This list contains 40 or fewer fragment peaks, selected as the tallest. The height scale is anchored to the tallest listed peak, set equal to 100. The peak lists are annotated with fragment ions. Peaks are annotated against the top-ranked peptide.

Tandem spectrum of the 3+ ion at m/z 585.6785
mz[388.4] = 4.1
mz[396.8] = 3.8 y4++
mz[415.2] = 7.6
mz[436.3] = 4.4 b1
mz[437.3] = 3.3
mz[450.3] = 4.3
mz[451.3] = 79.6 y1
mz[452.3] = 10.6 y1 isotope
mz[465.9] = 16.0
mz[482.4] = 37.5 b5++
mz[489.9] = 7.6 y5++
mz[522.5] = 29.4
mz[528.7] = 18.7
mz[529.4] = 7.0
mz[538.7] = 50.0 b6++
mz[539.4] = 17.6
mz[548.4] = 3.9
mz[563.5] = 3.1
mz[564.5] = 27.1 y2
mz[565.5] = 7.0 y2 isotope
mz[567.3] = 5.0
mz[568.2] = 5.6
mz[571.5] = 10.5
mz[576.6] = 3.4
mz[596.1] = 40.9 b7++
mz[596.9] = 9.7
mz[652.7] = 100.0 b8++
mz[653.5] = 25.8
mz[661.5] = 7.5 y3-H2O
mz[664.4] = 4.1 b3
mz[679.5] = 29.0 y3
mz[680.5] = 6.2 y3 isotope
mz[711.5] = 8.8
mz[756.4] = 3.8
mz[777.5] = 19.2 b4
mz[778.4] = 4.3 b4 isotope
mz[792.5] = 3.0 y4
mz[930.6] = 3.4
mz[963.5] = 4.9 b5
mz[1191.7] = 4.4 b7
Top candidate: (tmtpro)-MPMIWLDLK(tmtpro)
ID confidence: 99%
Other contenders: none found
Mass error: +1.0 ppm; Matched intensity: 70%; Backbone bonds with an ion: 7 of 8; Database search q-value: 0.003; From protein: Tyrosine-protein phosphatase non-receptor type 23 (PTPN23, Q9H3S7); Residues: 7-15; Taxon: Homo sapiens; Measured neutral mass: 1754.014 Da

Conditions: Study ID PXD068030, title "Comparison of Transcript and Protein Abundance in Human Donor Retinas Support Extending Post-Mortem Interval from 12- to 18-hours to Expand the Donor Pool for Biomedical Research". Species: Homo sapiens. Experimental condition: material: retina (macular punch inferior to fovea); mixed in multiplex: post-mortem interval 12 h and 18 h, 7 donors; fraction: high pH fraction 40% acetonitrile. Proteins were digested with trypsin. Instrument and fragmentation method: Orbitrap Eclipse, CID. Fragment masses are of low resolution, good to about 0.5 m/z.